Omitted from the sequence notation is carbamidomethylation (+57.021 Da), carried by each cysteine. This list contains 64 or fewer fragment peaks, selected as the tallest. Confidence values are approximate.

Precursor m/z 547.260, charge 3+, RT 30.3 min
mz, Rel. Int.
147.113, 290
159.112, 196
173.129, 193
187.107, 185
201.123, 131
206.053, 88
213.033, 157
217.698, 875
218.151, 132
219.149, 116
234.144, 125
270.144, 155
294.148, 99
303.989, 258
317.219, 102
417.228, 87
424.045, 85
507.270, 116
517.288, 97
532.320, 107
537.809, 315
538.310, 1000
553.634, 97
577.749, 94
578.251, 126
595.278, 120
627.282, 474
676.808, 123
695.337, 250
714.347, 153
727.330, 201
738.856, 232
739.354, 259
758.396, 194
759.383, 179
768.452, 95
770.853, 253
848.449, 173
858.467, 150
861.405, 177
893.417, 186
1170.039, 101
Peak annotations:
147.11,y1 +K
294.15,y2 +M(ox)
577.75,y9^2
627.28,y10^2 +V
676.81,y11^2 +V
727.33,y12^2 +T
770.85,y13^2 +S
187.11,b2 +VS
595.28,y10-64^2
695.34,y12-64^2
738.86,y13-64^2
270.14,b3-18
159.11,a2
578.25,y9^2 iso1
739.35,y13-64^2 iso1
Peptide call: VSTVVGREEEMEM(ox)K
Reliability: 0.95
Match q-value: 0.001 | Protein: Potassium voltage-gated channel subfamily B member 2 (kcnb2a, A0A8M2BAM8) | Neutral mass: 1638.758 Da

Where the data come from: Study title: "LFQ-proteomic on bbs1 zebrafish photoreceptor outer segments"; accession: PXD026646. Sample organism: Danio rerio. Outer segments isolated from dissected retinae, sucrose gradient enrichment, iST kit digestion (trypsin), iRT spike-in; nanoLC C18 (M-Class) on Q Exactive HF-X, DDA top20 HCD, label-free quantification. Sample details: material: photoreceptor outer segments (retina); genotype: bbs1 knockout; time: adult, 5 months; extract: sucrose gradient enriched outer segments. Digestion was done with trypsin. Fragmentation: HCD.